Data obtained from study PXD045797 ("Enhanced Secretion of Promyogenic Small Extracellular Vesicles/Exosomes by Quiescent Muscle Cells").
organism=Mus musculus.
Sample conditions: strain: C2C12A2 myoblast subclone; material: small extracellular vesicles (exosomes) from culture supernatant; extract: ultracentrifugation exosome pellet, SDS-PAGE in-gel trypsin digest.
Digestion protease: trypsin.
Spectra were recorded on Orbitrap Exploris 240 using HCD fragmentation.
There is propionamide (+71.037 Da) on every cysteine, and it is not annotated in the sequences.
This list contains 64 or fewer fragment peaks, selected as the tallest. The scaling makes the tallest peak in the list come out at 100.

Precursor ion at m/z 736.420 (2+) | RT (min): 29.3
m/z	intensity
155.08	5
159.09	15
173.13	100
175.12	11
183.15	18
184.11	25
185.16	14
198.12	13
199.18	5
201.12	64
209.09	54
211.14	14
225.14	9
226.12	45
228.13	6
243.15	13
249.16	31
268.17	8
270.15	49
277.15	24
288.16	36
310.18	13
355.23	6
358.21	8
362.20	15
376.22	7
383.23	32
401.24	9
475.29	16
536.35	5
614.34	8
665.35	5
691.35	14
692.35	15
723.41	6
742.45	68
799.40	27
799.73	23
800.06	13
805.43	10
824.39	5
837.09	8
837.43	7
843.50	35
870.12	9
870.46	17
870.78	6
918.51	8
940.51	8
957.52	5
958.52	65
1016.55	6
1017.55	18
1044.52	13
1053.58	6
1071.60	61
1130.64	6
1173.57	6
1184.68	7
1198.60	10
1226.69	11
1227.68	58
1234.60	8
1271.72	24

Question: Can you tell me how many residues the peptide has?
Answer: Residues: 15.

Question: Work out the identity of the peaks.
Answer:
362.20 → y4
475.29 → y5
742.45 → y8
958.52 → y10
1071.60 → y11
1184.68 → y12
1271.72 → y13
201.12 → b2
288.16 → b3
401.24 → b4
940.51 → y10-H2O
1053.58 → y11-H2O
270.15 → b3-H2O
383.23 → b4-H2O
173.13 → a2
155.08 → internal PG
268.17 → internal PGI

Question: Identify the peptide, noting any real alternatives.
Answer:
- SISIIDTPGILSGAK	0.99

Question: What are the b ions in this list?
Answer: b2, b3 and b4.